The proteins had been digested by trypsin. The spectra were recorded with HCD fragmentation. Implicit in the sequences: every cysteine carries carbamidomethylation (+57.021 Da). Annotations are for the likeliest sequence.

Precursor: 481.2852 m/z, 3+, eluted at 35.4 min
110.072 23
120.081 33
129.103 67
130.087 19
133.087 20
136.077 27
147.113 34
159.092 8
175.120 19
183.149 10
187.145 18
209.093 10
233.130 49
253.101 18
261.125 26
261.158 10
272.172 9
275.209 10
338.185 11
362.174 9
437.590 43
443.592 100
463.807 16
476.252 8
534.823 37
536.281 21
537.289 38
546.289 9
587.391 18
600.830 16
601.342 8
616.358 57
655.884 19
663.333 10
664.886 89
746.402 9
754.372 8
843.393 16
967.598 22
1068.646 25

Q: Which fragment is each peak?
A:
147.113 y1 +K
275.209 y2 +K
967.598 y8
1068.646 y9 +T
534.823 y9++
616.358 y10++ +Y
664.886 y11++ +P
443.592 y11+++
129.103 y1-H2O
130.087 y1-NH3
655.884 y11-H2O++
183.149 a2
338.185 internal LSH
362.174 internal PYT
110.072 imm. H
136.077 imm. Y

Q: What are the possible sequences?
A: IPYTELSHIIKK
Confidence in the match: 0.99